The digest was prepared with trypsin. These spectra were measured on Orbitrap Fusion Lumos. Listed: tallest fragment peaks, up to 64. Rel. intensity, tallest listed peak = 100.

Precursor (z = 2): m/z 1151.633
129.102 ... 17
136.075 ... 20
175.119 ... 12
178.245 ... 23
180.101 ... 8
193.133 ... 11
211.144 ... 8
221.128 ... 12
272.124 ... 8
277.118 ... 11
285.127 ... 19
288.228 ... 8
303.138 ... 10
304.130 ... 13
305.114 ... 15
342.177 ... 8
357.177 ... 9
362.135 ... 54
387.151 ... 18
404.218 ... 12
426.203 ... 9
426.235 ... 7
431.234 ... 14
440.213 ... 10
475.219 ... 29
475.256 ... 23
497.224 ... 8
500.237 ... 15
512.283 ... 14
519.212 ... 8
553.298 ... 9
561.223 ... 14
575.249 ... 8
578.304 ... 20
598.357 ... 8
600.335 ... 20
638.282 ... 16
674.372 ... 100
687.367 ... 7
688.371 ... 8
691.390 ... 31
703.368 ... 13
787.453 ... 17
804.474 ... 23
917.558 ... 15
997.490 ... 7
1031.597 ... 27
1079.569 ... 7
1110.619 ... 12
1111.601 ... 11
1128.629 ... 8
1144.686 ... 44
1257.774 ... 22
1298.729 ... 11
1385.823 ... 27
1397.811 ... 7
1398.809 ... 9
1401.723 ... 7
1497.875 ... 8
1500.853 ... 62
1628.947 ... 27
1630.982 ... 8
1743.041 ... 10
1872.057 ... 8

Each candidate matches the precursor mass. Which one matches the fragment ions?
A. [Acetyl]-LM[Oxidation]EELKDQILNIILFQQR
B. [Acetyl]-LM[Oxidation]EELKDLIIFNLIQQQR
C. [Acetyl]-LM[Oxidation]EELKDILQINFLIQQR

Option A: [Acetyl]-LM[Oxidation]EELKDQILNIILFQQR. In terms of matched b and y ions, the counts are 14 for A, 7 for B and 9 for C.

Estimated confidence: probable
Peak annotations: 175.119 [y1]; 285.127 [b2-H2O]; 303.138 [b2]; 357.177 [int(DQI)]; 431.234 [y3]; 497.224 [b4-CH4SO]; 519.212 [int(M[Oxidation]EEL)]; 561.223 [b4]; 578.304 [y4]; 691.390 [y5]; 787.453 [y6-NH3]; 804.474 [y6]; 917.558 [y7]; 1031.597 [y8]; 1144.686 [y9]; 1257.774 [y10]; 1385.823 [y11]; 1500.853 [y12]; 1628.947 [y13]